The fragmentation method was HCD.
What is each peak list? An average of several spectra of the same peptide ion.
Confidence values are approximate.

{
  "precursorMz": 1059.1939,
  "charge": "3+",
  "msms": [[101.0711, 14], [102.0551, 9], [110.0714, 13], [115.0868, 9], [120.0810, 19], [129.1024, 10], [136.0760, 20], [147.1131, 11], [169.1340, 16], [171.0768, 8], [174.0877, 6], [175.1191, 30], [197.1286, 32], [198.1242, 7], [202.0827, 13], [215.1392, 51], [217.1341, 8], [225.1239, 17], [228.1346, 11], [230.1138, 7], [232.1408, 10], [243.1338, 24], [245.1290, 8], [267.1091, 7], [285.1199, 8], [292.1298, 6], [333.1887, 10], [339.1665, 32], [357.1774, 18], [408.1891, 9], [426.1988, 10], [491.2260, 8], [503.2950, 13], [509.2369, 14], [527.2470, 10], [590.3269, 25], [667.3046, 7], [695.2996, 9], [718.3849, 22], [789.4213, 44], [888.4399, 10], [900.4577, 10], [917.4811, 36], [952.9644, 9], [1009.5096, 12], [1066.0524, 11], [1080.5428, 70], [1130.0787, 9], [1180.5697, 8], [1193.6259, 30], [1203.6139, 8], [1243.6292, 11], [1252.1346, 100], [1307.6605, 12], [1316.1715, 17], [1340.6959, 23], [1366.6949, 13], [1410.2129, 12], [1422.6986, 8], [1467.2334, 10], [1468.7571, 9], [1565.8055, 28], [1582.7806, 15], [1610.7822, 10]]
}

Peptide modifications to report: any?
Yes. The peptide carries the following: a sodium ion in place of a proton on E12.

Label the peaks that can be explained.
imm. Q 101.07
a1 102.06
imm. F 120.08
imm. Y 136.08
NS-28 internal 174.09
y1 175.12
NS internal 202.08
a2 215.14
PF-28 internal 217.13
b2-18 225.12
LN internal 228.13
TQ internal 230.11
y2 232.14
b2 243.13
PF internal 245.13
YQ internal 292.13
y3 333.19
b3-18 339.17
b3 357.18
b4-18 426.20
YQAQ internal 491.23
y5 503.30
b5-18 527.25
y6 590.33
y7 718.38
y8 789.42
y9-17 900.46
y9 917.48
y17^2 952.96
y18^2 1009.51
y19^2 1066.05
y10 1080.54
y20^2 1130.08
y11 1193.63
y21^2 1203.61
y22-17^2 1243.63
y22^2 1252.13
y23-17^2 1307.66
y23^2 1316.17
y12 1340.70
y24^2 1366.69
y25^2 1410.21
b12 1422.70
y26^2 1467.23
y13 1468.76
y14 1565.81
a14 1582.78
b14 1610.78

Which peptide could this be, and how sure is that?
ELNSTQPFQLLETSPQFIYQAQSGLTGR with a sodium ion in place of a proton (+21.982 Da); the site is not settled 99%

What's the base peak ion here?
At m/z 1252.1346: y22^2, corresponding to the last 22 residues (PFQLLETSPQFIYQAQSGLTGR), charge 2+.